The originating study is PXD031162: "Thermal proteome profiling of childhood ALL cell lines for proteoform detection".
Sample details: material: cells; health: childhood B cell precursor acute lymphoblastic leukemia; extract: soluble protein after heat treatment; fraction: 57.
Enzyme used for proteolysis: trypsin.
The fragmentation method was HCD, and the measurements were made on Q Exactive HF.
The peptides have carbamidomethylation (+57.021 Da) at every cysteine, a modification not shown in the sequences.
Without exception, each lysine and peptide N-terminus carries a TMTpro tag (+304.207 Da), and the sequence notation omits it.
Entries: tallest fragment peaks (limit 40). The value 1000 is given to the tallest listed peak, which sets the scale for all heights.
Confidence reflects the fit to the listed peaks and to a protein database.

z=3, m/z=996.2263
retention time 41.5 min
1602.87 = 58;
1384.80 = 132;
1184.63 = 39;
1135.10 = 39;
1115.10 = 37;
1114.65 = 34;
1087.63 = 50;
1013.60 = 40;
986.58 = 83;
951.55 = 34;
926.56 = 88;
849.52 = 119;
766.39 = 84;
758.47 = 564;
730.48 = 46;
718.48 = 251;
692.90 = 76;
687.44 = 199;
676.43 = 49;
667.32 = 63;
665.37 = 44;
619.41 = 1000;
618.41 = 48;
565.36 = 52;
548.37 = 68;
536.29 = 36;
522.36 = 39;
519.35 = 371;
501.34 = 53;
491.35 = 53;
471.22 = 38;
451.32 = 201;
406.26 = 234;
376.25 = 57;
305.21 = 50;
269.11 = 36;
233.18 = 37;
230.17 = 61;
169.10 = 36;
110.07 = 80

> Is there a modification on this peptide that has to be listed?
No modification to report.

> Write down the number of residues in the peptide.
It has 24 residues.

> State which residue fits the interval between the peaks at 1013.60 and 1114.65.
Gap of 101.05 observed, consistent with residue mass 101.05 for threonine (T).

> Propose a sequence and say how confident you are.
TLPAAPASTNTTATPSLTHMVPAK
Match probability: 99%

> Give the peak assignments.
[(110.07, "imm(H)"), (169.10, "internal-PA"), (269.11, "internal-HM"), (305.21, "cleaved tag"), (406.26, "b(1)"), (451.32, "y(1)"), (471.22, "internal-PASTN"), (491.35, "a(2)"), (501.34, "b(2)-H2O"), (519.35, "b(2)"), (522.36, "y(2)"), (536.29, "internal-PSLTH"), (619.41, "y(3)"), (667.32, "internal-PSLTHM"), (687.44, "b(4)"), (692.90, "y(10)++"), (718.48, "y(4)"), (730.48, "a(5)"), (758.47, "b(5)"), (849.52, "y(5)"), (926.56, "b(7)"), (986.58, "y(6)"), (1013.60, "b(8)"), (1087.63, "y(7)"), (1114.65, "b(9)"), (1115.10, "y(19)++"), (1135.10, "b(20)++"), (1184.63, "b(21)++"), (1384.80, "y(10)"), (1602.87, "b(14)")]

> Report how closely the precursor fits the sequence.
Theoretical m/z 996.2224; mass error +3.9 ppm.

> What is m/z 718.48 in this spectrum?
The peak at m/z 718.48 is assigned to y(4), which represents the last 4 residues (VPAK), charge 1+.

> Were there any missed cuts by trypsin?
The peptide contains none.

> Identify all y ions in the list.
y1, y2, y3, y4, y5, y6, y7, y10 and y19.